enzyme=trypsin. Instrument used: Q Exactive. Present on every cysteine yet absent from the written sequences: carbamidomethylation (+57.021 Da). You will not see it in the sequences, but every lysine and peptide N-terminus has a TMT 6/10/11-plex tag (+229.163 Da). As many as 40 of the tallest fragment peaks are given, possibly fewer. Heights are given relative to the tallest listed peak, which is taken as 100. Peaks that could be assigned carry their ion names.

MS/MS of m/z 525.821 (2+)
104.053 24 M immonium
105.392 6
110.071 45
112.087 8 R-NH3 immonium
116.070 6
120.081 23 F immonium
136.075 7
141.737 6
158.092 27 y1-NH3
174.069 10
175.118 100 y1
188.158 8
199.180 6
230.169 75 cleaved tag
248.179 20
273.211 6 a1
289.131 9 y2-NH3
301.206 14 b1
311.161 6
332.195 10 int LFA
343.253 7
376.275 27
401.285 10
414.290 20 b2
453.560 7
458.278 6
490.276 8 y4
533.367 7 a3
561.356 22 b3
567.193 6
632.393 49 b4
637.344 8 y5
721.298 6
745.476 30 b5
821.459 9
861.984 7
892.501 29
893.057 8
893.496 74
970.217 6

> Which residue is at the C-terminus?
R = arginine.

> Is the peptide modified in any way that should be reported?
No modifications to list.

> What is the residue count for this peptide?
Number of residues: 7.

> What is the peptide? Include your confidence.
ALFALMR (99%)